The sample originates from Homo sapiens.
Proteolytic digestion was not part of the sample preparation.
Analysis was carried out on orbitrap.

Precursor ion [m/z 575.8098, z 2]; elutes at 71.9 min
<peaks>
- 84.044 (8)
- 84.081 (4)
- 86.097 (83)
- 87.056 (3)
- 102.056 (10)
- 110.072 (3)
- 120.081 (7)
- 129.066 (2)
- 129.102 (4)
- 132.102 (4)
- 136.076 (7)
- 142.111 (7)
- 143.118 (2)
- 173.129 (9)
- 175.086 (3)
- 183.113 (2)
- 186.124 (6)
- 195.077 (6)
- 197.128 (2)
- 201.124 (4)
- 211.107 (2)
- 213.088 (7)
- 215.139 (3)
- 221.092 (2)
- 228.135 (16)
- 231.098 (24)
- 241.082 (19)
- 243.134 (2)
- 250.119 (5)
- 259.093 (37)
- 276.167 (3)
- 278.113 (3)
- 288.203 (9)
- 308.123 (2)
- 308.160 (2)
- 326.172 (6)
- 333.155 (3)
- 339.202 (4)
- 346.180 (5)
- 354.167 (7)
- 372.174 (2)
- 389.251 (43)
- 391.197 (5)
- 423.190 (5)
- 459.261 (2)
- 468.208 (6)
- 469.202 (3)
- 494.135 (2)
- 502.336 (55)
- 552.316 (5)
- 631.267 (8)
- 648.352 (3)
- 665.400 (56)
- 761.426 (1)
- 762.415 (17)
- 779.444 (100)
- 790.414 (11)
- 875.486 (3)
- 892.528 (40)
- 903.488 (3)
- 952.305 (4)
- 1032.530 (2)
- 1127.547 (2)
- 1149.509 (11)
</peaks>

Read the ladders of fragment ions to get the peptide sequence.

Converting the precursor at m/z 575.8098 (2+) to neutral mass gives 1149.605 Da.

y ions in order from the C-terminus, measured from water plus a proton (19.018):
y1 132.102: +113.084 = L/I
y2 288.203: +156.101 = R
y3 389.251: +101.048 = T
y4 502.336: +113.085 = L/I
y5 665.400: +163.064 = Y
y6 779.444: +114.044 = N
y7 892.528: +113.084 = L/I
Gap between the last y ion and the whole peptide (MH+): 258.08 = perhaps E + E

The b series goes from the N-terminus, and its starting value is a proton (1.007):
b2 259.093: +258.086 = perhaps E + E
b3 372.174: +113.081 = L/I

That gives [258.086]LNYLTRL; these steps do not settle the rest. Mass does not tell L from I, so L stands for either.

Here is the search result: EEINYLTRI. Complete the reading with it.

EE weighs 258.085, for the gap of 258.086.
Total: 1149.603 Da calculated, 1149.605 Da from the precursor.

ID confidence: confident, 99%
Annotated peaks:
  84.044 Imm-E-H2O
  86.097 Imm-L/I
  87.056 Imm-N
  102.056 a1
  132.102 y1
  136.076 Imm-Y
  197.128 int LT-H2O
  215.139 int LT
  228.135 int IN
  231.098 a2
  241.082 b2-H2O
  243.134 int EI
  250.119 int NY-CO
  259.093 b2
  278.113 int NY
  288.203 y2
  354.167 b3-H2O
  372.174 b3
  389.251 y3
  391.197 int INY
  468.208 b4-H2O
  502.336 y4
  665.400 y5
  761.426 y6-H2O
  762.415 y6-NH3
  779.444 y6
  892.528 y7